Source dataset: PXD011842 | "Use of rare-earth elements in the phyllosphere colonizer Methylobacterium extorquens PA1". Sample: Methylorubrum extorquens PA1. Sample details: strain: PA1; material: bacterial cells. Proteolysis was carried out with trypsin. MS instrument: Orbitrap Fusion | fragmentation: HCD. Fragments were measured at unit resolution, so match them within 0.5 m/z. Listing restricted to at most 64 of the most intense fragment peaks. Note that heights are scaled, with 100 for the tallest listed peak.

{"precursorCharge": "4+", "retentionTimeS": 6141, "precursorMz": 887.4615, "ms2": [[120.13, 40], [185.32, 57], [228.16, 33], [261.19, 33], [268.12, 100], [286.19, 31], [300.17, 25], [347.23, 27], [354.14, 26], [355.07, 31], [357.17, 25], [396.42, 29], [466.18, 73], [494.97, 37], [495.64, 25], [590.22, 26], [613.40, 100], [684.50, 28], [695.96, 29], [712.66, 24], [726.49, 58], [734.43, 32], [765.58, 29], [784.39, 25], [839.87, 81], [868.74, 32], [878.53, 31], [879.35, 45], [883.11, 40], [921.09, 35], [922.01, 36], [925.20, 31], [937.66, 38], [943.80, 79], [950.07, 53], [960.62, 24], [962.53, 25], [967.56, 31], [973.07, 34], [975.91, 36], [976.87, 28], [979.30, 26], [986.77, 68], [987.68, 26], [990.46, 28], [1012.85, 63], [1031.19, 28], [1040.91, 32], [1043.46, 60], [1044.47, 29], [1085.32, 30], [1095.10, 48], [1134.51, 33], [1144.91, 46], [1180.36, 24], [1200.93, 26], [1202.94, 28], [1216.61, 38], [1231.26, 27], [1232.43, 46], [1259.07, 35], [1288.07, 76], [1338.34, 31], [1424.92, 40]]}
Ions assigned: 120.13: F immonium | 185.32: y(3)^2 | 286.19: b(3) | 466.18: y(4) | 613.40: y(5) | 726.49: y(6) | 839.87: y(23)^3 or y(7) | 883.11: precursor-H2O^4 | 921.09: y(16)^2 | 986.77: y(8) | 987.68: y(8) 13C | 1200.93: y(10) | 1259.07: y(23)^2
Rank 1: ATIVGATSGDTGSAAVEAFKGLDQVDVFILFPHGR, highly likely
PTMs: none
Theoretical neutral mass: 3545.8154 Da
Precursor error: +0.4 ppm
Intensity explained: 27%
Precursor neutral mass: 3545.817 Da
Stretches of unproven order: A1-I3, V4-G12, S13-F19, K20-V25, D26-V27, F28-I29, H33-R35